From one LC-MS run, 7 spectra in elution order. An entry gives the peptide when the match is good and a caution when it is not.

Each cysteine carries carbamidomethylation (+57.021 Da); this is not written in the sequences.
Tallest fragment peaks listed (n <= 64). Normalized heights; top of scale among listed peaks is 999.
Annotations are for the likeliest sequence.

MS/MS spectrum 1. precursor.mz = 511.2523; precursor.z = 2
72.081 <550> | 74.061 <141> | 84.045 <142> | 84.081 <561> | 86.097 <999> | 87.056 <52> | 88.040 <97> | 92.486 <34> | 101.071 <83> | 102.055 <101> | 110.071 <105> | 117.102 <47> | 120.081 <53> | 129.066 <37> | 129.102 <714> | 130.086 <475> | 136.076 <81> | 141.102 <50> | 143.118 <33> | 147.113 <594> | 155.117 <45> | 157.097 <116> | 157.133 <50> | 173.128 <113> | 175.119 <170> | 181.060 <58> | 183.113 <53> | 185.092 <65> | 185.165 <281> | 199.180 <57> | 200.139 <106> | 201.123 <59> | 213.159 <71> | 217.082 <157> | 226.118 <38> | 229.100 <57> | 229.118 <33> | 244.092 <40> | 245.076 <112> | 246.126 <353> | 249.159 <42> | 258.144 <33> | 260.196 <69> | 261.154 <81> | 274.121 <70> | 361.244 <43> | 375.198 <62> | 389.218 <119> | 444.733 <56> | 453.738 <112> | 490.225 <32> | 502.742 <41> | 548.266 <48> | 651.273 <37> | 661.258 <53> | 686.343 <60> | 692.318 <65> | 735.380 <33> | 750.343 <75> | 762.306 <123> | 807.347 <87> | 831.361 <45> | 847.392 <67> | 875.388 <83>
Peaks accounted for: 147.113 y1; 260.196 y2; 361.244 y3; 389.218 y6 2+; 453.738 y7 2+; 245.076 b2; 661.258 b5; 762.306 b6; 875.388 b7; 129.102 y1-H2O; 130.086 y1-NH3; 444.733 y7-H2O 2+; 88.040 a1; 217.082 a2; 847.392 a7; 502.742 prec-NH3 2+; 74.061 immonium T; 84.045 immonium E-H2O; 84.081 immonium K-NH3; 86.097 immonium L/I; 102.055 immonium E
Match: DEMRETLK
Confidence: probable, 95%

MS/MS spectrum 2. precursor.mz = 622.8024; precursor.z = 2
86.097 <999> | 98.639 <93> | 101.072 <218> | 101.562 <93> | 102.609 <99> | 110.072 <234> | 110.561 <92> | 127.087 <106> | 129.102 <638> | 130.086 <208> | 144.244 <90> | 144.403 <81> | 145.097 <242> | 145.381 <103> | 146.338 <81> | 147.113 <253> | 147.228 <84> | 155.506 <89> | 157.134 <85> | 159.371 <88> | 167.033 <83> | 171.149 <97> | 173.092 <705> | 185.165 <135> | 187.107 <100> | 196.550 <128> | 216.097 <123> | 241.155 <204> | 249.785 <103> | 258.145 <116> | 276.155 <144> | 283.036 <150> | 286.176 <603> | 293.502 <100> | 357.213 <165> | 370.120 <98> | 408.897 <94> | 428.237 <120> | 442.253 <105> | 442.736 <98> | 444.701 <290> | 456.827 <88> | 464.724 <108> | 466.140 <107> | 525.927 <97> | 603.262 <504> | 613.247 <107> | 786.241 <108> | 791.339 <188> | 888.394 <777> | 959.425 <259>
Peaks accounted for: 147.113 y1; 276.155 y2; 603.262 y5; 791.339 y7; 888.394 y8; 444.701 y8 2+; 959.425 y9; 173.092 b2; 286.176 b3; 357.213 b4; 129.102 y1-H2O; 130.086 y1-NH3; 258.145 y2-H2O; 145.097 a2; 613.247 int. PSTPDD; 86.097 immonium L/I
Match: TAIAPSTPDDEK
Confidence: secure, 99%

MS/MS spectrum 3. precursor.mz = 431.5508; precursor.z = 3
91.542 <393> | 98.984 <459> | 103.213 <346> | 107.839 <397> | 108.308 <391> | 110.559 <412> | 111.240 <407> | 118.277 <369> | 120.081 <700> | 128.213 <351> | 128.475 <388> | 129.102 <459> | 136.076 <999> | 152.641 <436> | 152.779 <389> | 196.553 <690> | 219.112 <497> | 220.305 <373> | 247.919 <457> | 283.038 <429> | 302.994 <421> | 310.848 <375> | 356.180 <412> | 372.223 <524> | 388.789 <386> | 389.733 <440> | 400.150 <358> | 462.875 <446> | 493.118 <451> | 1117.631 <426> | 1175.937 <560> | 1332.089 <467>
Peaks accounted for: 129.102 b2 2+; 372.223 b3
Match: KKDLSQPDSSTS
Confidence: uncertain, 60%
Competing matches: none of these (uncertain, 40%)

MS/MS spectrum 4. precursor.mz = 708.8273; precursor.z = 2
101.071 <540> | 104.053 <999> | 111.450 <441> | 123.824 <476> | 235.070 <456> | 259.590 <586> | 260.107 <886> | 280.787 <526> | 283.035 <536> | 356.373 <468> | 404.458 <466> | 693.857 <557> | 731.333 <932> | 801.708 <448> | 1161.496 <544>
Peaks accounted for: 731.333 y6; 260.107 b2; 101.071 immonium Q; 104.053 immonium M
Match: MQSEPIPEGWDK
Confidence: uncertain, 60%
Competing matches: none of these (uncertain, 40%)

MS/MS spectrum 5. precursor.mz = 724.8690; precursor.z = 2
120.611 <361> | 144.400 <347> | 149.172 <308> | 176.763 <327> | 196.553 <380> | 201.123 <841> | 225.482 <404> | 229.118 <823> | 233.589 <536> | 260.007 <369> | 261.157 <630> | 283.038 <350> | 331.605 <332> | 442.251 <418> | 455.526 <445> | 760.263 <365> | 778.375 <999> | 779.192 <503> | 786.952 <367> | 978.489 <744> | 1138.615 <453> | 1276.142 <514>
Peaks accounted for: 261.157 y2; 778.375 y7; 978.489 y9; 229.118 b2; 201.123 a2
Match: EVLESLGETMVNK
Confidence: probable, 90%

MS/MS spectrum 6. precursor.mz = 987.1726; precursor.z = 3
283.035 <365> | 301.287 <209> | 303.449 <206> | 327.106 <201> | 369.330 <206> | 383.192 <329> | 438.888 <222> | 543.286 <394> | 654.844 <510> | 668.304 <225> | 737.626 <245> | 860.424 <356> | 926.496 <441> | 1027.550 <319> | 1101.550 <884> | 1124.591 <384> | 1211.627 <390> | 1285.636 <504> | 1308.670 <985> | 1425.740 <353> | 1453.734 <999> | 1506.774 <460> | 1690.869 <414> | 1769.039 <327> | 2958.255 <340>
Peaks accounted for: 926.496 y8; 1027.550 y9; 1124.591 y10; 1211.627 y11; 1308.670 y12; 654.844 y12 2+; 1506.774 y14; 543.286 b5; 1101.550 b10; 1285.636 b12; 1453.734 b14; 1425.740 a14; 383.192 int. PTPS
Match: RGTLDQLTESPSPAPTPSPTPVEELSPR
Confidence: probable, 90%

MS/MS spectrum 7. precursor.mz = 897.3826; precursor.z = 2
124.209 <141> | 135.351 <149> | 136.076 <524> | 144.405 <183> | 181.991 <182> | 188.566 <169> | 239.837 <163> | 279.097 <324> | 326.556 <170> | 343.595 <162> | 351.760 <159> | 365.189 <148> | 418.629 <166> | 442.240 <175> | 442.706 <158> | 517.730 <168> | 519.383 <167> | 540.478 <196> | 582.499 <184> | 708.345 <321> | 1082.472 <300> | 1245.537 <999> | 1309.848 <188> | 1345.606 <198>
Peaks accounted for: 708.345 y5; 1082.472 y8; 1245.537 y9; 279.097 b2; 136.076 immonium Y
Match: YDGNVYENMFEWAR
Confidence: probable, 90%

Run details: The sample is from Sparus aurata. Sample details: material: liver; trial: hypoxia; time: 48 h. Protease for the digest: trypsin. MS used: Q Exactive.